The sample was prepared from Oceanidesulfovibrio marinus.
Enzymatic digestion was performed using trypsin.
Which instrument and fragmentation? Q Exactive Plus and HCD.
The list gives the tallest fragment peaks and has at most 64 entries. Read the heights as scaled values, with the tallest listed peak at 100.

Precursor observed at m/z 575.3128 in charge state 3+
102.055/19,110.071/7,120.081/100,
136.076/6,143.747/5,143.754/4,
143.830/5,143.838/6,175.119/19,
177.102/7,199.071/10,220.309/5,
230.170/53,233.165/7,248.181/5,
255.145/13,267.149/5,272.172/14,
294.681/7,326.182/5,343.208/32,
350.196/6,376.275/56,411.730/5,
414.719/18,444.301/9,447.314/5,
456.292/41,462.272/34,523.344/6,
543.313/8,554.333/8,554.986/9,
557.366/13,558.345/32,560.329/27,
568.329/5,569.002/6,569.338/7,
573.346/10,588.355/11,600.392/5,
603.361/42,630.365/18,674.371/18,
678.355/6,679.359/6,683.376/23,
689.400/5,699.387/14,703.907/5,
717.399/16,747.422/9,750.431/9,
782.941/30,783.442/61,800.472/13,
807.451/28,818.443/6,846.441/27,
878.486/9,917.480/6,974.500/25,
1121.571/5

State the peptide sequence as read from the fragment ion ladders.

The precursor is at m/z 575.3128, its charge is 3+, and its neutral mass is 1722.917 Da.

y-ion ladder, read starting at the C-terminus, from H2O plus a proton (19.018):
y1 175.119: +156.101 = R
y2 272.172: +97.053 = P
y3 343.208: +71.036 = A
y4 456.292: +113.084 = L/I
y5 603.361: +147.069 = F
y6 750.431: +147.070 = F
y7 807.451: +57.020 = G
y8 878.486: +71.035 = A
Subtracting the last y ion from MH+: 845.44 = residues left unassigned

The b ladder begins at 1.007 (a proton) and is read from the N-terminus:
b2 444.301: +443.294 = a gap, perhaps L/I + T, after taking off the terminal +229.16
b3 573.346: +129.045 = E
b4 630.365: +57.019 = G
b5 717.399: +87.034 = S
b6 846.441: +129.042 = E
b7 917.480: +71.039 = A
b8 974.500: +57.020 = G
b9 1121.571: +147.071 = F

Putting the steps together: [443.294]EGSEAGFFLAPR. This is not a full sequence. Leu and Ile weigh the same, so both are written L.

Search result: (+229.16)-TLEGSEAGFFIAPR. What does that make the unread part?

The gap of 443.294 is (+229.16)-TL, calculated 443.295.
Its calculated mass is 1722.914 Da, and the precursor gives 1722.917.

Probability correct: 99%
Ions assigned: 120.081 imm F | 230.170 tag ion | 603.361 y5 | 456.292 y4 | 343.208 y3 | 807.451 y7 | 846.441 b6 | 974.500 b8 | 102.055 imm E | 175.119 y1 | 630.365 b4 | 717.399 b5 | 272.172 y2 | 699.387 b5-H2O | 255.145 y2-NH3 | 573.346 b3 | 878.486 y8 | 750.431 y6 | 444.301 b2 | 917.480 b7 | 818.443 a6 | 689.400 a5 | 1121.571 b9 | 326.182 y3-NH3